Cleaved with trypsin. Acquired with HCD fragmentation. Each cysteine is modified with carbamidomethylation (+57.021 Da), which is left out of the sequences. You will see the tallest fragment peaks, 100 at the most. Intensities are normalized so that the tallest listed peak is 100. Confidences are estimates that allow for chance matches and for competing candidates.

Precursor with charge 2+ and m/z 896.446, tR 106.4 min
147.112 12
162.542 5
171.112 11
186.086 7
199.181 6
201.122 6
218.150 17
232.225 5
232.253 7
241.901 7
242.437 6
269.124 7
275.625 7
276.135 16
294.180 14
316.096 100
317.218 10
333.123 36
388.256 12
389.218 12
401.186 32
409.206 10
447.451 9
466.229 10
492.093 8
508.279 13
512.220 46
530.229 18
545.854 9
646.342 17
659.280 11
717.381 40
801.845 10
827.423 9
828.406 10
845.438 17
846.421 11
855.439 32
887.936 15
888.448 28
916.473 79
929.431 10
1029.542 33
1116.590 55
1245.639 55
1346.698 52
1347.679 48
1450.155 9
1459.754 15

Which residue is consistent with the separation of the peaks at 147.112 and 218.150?
Observed difference: 71.038. Matching residue: alanine (A). Residue mass: 71.037.

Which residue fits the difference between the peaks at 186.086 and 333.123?
The distance between the peaks is 147.037, which fits the residue mass of methionine (M) with oxidation, 147.035.

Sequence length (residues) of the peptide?
17 residues.

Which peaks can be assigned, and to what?
316.096 b3-17; 916.473 y9; 1245.639 y12; 1116.590 y11; 717.381 y7; 333.123 b3; 530.229 b5-17; 646.342 y6; 218.150 y2; 845.438 y8; 1459.754 y14; 887.936 parent-17(2+); 388.256 y4; 147.112 y1; 171.112 int. AV; 317.218 y3; 828.406 y8-17; 929.431 b9-18; 827.423 y8-18; 269.124 b3-64; 186.086 b2; 201.122 y2-17

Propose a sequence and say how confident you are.
QGM[Oxidation]ITESLAQAEEAVAK, probability 0.99